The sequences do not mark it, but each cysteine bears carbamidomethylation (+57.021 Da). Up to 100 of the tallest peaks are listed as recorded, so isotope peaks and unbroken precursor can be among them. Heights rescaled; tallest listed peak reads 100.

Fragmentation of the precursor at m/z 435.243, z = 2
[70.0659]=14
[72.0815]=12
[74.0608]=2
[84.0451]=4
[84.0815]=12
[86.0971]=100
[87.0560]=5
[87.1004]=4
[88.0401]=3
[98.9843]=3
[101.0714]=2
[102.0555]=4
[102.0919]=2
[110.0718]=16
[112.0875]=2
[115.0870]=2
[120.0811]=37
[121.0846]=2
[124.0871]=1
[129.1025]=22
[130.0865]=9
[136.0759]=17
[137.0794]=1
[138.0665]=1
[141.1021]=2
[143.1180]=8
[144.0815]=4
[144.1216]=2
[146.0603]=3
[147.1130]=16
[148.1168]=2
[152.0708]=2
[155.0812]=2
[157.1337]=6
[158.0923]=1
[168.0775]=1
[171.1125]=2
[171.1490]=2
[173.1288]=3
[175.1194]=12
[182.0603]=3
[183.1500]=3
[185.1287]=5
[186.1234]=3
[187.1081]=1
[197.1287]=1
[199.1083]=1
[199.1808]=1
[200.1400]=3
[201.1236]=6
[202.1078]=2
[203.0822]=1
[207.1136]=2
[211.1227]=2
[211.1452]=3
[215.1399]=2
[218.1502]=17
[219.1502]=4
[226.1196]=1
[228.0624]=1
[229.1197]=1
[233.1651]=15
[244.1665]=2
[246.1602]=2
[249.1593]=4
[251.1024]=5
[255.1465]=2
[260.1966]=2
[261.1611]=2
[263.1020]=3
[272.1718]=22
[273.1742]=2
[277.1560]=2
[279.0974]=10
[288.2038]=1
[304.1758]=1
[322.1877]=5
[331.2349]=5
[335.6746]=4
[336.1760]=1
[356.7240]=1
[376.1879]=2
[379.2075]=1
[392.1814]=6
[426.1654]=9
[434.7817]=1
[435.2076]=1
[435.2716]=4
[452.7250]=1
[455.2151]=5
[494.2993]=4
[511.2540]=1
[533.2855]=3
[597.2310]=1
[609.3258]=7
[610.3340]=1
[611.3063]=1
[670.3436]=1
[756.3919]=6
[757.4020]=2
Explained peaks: y1 +K at 147.1130, y2 +A at 218.1502, y3 +I at 331.2349, y4 +Y at 494.2993, y5 +D at 609.3258, y6 +F at 756.3919, b2 +LF at 261.1611, b3 +D at 376.1879, y1-H2O at 129.1025, y1-NH3 at 130.0865, y2-H2O at 200.1400, y2-NH3 at 201.1236, a2 at 233.1651, int IA-CO at 157.1337, int IA at 185.1287, int YI-CO at 249.1593, int DY-CO at 251.1024, int FD at 263.1020, int YI at 277.1560, int DY at 279.0974, int DYI at 392.1814, int FDY at 426.1654, Imm-K-NH3 at 84.0815, Imm-L/I at 86.0971, Imm-D at 88.0401, Imm-F at 120.0811, Imm-Y at 136.0759, Imm-L/I isotope at 87.1004, Imm-F isotope at 121.0846, Imm-Y isotope at 137.0794, y1 isotope at 148.1168, y5 isotope at 610.3340, y6 isotope at 757.4020
Potential peptides:
  LFDYIAK, probability 99%
Modifications: none
Theoretical neutral mass: 868.4695 Da
Intensity explained: 61%
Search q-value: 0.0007
Source protein: Phosphotransferase (hxk-2, Q9XU15)
Species: Caenorhabditis elegans
Neutral mass: 868.471 Da
Stretches of unproven order: none

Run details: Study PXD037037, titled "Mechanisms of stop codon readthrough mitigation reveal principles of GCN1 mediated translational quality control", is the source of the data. The study covers Caenorhabditis elegans and Homo sapiens. Digestion enzyme: trypsin. Instrument: Q Exactive HF (fragmentation by HCD).